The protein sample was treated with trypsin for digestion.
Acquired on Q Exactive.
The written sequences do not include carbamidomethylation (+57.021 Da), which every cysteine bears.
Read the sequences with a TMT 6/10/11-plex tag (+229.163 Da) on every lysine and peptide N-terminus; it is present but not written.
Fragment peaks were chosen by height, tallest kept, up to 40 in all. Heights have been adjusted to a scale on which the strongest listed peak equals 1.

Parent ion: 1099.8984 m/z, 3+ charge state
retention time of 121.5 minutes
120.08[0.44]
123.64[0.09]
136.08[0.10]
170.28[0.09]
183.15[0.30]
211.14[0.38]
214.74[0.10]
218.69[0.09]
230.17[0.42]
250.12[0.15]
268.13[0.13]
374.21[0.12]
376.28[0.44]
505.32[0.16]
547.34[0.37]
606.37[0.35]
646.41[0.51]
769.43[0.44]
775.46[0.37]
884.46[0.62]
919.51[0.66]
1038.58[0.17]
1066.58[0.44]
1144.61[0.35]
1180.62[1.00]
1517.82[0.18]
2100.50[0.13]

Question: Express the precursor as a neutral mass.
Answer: Applying (m/z − 1.00728) × 3 yields 3296.673 Da.

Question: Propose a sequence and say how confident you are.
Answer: FGLVESGFNPSTISDPLYFLDYTEK, probability 99%

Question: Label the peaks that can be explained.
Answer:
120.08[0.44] [imm F]
123.64[0.09] [unknown]
136.08[0.10] [imm Y]
170.28[0.09] [unknown]
183.15[0.30] [PL-CO internal]
211.14[0.38] [PL internal]
214.74[0.10] [unknown]
218.69[0.09] [unknown]
230.17[0.42] [tag ion]
250.12[0.15] [unknown]
268.13[0.13] [unknown]
374.21[0.12] [PLY internal]
376.28[0.44] [y1]
505.32[0.16] [y2]
547.34[0.37] [b3]
606.37[0.35] [y3]
646.41[0.51] [b4]
769.43[0.44] [y4]
775.46[0.37] [b5]
884.46[0.62] [y5]
919.51[0.66] [b7]
1038.58[0.17] [a8]
1066.58[0.44] [b8]
1144.61[0.35] [y7]
1180.62[1.00] [b9]
1517.82[0.18] [y10]
2100.50[0.13] [unknown]

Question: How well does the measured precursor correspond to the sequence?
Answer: Computed m/z 1099.9039, giving -5.0 ppm error.

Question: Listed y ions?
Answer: y1, y2, y3, y4, y5, y7 and y10.

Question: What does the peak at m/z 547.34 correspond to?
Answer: The peak at m/z 547.34 is the ion b3, which here means the first 3 residues (FGL), charge 1+.

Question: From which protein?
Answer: long-chain-fatty-acid--CoA ligase (slc27a6, A0A8M1NBM6), residues 574 to 598.